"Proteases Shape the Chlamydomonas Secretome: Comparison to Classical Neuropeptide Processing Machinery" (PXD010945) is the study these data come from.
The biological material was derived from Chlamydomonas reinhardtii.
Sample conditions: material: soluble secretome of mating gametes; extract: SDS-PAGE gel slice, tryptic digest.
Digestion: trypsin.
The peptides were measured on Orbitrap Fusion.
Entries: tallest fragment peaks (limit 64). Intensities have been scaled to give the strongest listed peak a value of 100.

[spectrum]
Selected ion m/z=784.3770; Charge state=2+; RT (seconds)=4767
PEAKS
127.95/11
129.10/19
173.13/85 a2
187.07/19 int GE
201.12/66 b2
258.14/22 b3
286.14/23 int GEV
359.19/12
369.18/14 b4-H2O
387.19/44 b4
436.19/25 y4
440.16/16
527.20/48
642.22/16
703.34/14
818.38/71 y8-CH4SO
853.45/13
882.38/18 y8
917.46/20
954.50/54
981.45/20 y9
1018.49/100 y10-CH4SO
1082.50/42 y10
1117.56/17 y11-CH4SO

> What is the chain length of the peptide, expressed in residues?
The peptide is 15 residues long.

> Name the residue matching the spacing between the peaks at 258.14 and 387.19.
The two peaks differ by 129.05; this matches glutamate (E), residue mass 129.04.

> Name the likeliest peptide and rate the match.
SLGEVTVDM(+15.99)AIGGM(+15.99)R, probability 99%

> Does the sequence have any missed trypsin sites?
Zero.

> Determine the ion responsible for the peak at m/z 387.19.
m/z 387.19 corresponds to b4, i.e. the first 4 residues (SLGE), charge 1+.

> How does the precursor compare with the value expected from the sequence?
The mass error is +0.8 ppm, as the calculated m/z is 784.3764.